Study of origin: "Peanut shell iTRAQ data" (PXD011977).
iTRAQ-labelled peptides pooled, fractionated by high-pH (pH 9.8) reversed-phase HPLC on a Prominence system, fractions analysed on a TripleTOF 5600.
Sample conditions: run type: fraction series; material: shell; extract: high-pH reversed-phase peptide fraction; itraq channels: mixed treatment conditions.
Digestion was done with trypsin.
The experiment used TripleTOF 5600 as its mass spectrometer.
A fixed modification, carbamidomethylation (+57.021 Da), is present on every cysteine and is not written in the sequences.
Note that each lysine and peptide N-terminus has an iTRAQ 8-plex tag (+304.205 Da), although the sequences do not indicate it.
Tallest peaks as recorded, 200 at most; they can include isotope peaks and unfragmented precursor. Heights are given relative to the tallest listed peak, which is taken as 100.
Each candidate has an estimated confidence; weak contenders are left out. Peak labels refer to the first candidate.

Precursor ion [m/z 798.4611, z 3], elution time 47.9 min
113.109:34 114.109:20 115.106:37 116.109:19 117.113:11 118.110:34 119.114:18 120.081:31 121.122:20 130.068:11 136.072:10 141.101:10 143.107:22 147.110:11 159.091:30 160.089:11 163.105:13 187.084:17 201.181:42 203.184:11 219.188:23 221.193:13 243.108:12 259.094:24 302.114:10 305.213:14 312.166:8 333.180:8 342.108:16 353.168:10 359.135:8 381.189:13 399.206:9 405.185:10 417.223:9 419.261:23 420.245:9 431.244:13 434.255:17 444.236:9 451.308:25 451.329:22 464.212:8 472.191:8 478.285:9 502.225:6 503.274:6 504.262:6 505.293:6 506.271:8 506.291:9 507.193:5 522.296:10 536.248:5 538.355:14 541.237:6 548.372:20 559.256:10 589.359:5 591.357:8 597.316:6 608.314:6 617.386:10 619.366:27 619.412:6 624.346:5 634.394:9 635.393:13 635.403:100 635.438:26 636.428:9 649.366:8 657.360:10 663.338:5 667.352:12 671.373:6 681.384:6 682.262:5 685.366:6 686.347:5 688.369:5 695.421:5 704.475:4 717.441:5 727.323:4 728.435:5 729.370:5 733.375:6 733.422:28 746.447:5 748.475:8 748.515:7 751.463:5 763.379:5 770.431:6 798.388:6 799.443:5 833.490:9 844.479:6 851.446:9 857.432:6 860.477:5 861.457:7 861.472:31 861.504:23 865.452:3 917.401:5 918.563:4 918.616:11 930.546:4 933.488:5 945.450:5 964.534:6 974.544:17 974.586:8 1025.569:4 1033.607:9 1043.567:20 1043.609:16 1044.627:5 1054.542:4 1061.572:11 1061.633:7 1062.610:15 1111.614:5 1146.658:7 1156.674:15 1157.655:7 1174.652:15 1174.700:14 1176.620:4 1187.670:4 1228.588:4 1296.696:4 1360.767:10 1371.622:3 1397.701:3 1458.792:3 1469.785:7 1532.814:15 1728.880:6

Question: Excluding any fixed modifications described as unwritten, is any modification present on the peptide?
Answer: Negative.

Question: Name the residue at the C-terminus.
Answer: Residue: lysine (K).

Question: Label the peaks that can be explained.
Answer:
113.109	reporter ion
114.109	reporter ion
115.106	reporter ion
116.109	reporter ion
117.113	reporter ion
118.110	reporter ion
119.114	reporter ion
121.122	reporter ion
159.091	Imm-W
305.213	whole tag
359.135	int WDG
419.261	b1
478.285	a2
506.291	b2
538.355	y2
617.386	y3-H2O
619.366	b3
635.403	y3
733.422	b4
748.475	y4
861.472	b5
974.544	b6
1033.607	y7
1043.567	b7-H2O
1061.572	b7
1156.674	b8-H2O
1157.655	b8-NH3
1174.652	b8
1360.767	b9
1532.814	b11

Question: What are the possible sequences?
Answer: NSLNQISLWDGIIPSK, probability 99%